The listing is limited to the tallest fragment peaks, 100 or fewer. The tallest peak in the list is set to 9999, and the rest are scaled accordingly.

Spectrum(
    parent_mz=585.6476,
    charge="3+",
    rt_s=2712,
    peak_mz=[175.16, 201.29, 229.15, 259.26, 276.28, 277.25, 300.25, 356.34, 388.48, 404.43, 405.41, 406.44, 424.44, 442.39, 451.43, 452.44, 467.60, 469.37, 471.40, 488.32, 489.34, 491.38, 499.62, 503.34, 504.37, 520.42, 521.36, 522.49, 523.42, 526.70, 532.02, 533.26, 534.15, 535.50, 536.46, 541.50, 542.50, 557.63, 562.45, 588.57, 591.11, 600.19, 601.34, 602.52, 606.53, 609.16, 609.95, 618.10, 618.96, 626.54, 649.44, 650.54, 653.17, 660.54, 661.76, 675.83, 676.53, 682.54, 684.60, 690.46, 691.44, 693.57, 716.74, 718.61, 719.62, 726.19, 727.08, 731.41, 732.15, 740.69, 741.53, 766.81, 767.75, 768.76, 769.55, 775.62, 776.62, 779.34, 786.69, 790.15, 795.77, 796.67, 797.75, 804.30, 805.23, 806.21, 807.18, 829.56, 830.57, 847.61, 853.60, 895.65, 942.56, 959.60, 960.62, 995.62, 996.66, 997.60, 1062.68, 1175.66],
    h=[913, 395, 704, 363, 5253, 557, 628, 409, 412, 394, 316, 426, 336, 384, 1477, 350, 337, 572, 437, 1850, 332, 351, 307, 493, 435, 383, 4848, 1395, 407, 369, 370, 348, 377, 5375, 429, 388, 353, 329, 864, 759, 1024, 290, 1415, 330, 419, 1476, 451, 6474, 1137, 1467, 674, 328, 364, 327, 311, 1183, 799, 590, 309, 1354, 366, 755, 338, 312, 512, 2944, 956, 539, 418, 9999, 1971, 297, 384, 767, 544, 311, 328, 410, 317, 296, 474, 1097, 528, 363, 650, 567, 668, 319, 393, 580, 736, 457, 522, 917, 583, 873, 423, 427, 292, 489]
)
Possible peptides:
  (+304.21)-TDQFLRDAVETR	confident, 99%
Chemical formula: C68[13C]7H123N22[15N]O25
Bonds covered: 9 of 11
Protein match: Ubiquinone biosynthesis protein COQ9, mitochondrial (Coq9, Q68FT1)
Location: 172-183
Stretches of unproven order: L5-R6, V9-E10
Labelled peaks: y1+ (175.16); y2+ (276.28); y6+ (690.46); y8+ (959.60); y10++ (618.10); b1+ (406.44); b2+ (521.36); b3+ (649.44); b7++ (591.11); b8++ (626.54); b10++ (740.69); y2-NH3+ (259.26); b2-H2O+ (503.34); b9++ or y11++ (675.83); b2+ isotope (522.49); b3+ isotope (650.54); y6+ isotope (691.44); y8+ isotope (960.62)

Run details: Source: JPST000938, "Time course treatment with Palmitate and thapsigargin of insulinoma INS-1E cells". The sample was obtained from Rattus rattus. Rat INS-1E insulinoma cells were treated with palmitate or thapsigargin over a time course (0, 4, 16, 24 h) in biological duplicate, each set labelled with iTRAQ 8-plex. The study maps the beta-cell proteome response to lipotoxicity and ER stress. Recorded for this sample: material: INS-1E insulinoma cells; strain: INS-1E. Protein digestion was performed with trypsin. The instrument in this experiment was LTQ Orbitrap Velos; ions were fragmented by CID. Low-resolution MS/MS; allow 0.5 m/z on fragment masses.